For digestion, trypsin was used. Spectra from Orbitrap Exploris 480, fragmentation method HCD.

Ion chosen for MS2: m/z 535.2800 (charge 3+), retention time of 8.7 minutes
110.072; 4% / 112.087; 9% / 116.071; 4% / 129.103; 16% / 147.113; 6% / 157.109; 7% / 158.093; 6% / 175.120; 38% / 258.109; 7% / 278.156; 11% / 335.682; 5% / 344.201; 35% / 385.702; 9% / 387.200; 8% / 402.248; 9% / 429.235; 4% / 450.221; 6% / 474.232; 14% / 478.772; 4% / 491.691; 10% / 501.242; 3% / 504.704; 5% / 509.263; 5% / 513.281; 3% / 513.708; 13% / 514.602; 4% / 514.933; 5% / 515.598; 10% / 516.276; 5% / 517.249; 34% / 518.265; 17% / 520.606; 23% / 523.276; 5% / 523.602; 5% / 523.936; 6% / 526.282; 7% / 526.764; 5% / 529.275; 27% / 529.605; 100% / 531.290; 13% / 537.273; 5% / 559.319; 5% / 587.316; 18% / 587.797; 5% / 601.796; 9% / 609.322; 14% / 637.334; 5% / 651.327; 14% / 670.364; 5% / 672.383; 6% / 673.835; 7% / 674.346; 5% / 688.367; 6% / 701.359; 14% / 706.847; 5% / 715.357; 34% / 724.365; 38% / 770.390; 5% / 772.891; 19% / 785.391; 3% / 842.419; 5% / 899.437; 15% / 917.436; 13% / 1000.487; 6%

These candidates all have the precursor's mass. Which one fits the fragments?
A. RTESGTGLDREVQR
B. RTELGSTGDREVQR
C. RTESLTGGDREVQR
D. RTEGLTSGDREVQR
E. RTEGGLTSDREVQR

Candidate C. The counts of b and y ions that match are 14 for A, 13 for B, 17 for C, 13 for D and 14 for E.

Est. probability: 99%
Fragment matches: Imm-R-NH3 at 112.087, y1-H2O at 157.109, y1-NH3 at 158.093, y1 at 175.120, b6-H2O++ at 335.682, y5++ at 344.201, b3 at 387.200, y3 at 402.248, b9-H2O++ at 450.221, b4 at 474.232, y9++ at 509.263, y4-H2O at 513.281, precursor-H2O+++ at 529.275, precursor-NH3+++ at 529.605, y4 at 531.290, b10++ at 537.273, a5 at 559.319, b5 at 587.316, b11++ at 601.796, y11++ at 609.322, b12++ at 651.327, b6-H2O at 670.364, y12++ at 673.835, b6 at 688.367, b13-NH3++ at 706.847, b13++ at 715.357, y13++ at 724.365, b8-NH3 at 785.391, y7-NH3 at 842.419, b9-H2O at 899.437, b9 at 917.436, y9-NH3 at 1000.487